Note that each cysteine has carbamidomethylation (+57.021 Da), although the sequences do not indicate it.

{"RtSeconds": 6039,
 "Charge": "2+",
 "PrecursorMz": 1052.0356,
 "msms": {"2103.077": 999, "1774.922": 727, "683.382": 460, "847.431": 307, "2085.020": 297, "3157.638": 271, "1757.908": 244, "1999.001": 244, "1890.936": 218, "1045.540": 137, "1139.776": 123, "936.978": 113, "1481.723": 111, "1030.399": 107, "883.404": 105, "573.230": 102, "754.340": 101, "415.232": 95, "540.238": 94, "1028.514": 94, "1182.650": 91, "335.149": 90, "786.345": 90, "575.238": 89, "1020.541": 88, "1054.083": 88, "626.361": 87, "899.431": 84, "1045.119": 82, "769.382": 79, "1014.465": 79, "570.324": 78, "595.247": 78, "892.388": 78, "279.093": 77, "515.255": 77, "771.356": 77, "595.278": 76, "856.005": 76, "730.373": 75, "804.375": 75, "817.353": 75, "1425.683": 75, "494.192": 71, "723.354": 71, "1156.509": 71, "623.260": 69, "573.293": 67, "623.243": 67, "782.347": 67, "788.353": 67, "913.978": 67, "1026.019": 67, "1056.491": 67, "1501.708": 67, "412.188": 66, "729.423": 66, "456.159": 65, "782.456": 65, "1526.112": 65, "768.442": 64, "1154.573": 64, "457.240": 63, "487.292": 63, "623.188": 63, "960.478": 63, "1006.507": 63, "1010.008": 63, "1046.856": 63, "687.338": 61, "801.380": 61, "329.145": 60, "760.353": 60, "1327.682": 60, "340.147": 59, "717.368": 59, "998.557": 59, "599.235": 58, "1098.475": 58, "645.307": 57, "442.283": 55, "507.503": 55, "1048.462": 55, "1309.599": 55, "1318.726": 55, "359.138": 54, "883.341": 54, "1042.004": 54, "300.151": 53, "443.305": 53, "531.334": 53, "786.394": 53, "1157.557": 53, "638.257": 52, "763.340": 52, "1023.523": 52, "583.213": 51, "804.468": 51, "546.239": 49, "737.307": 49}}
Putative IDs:
  NVDPNM(ox)VLMLLNYLYFK (fairly high, 85%)
  another sequence or form (very low, 15%)
Matched intensity: 18%
Bonds covered: 7 of 16
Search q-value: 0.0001
Observed mass: 2102.057 Da
Assigned peaks:
- b3, 329.145
- y3, 457.240
- b5, 540.238
- y4, 570.324
- b7, 786.345
- y6, 847.431
- b8, 899.431
- y15-17(2+), 936.978
- y14-17, 1757.908
- y14, 1774.922

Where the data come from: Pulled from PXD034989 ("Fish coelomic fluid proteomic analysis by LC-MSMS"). enzyme=trypsin. The data come from timsTOF Pro.